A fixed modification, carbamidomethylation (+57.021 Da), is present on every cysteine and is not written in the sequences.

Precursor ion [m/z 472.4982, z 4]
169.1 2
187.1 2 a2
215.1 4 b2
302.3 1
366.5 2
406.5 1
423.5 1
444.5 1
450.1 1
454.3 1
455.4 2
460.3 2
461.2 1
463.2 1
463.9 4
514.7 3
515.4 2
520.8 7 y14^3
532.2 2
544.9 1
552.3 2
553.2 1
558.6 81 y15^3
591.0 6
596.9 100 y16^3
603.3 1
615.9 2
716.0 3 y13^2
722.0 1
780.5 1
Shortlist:
#1 VDIEVDKEIDKAADQAK (99%)
Mods: none | Molecular formula: C80H135N21O31 | Calculated mass: 1885.9633 Da | Mass error: +0.2 ppm | Explained intensity: 82% | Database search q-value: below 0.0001 | Order taken from the database: V5-K17

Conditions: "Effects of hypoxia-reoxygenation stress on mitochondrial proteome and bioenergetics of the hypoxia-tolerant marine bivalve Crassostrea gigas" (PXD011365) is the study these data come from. Source organism: Magallana gigas. Sample details: material: gill mitochondria; extract: phosphoprotein-enriched mitochondrial proteins. Digestion: trypsin. Fragment masses are of low resolution, good to about 0.5 m/z.